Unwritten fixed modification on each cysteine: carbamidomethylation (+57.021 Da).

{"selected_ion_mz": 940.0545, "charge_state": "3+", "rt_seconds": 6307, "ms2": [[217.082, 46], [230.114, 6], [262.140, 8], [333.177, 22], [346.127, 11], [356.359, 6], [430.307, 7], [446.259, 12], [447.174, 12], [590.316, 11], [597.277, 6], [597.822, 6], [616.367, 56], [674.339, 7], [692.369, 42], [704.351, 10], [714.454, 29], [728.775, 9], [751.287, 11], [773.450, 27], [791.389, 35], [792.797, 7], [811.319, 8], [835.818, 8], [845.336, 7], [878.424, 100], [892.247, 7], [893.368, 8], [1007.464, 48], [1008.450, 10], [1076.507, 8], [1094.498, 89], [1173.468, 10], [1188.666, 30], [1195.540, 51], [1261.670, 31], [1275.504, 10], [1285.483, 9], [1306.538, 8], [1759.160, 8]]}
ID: ESEETQTQMDSGGNETSESSNGSLADK (confidence 0.90)
PTMs: none
Theoretical neutral mass: 2817.1366 Da
Backbone bonds with an ion: 12 of 26
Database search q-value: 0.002
Precursor neutral mass: 2817.142 Da
Fragment ions:
y2: 262.140
y3: 333.177
y4: 446.259
y6: 590.316
y7: 704.351
y8: 791.389
y9: 878.424
y10: 1007.464
y11: 1094.498
y12: 1195.540
b2: 217.082
b3: 346.127
internal-TQ: 230.114
internal-SEET: 447.174

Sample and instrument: The sample: organism: Helicobacter pylori. Digestion of the proteins employed trypsin.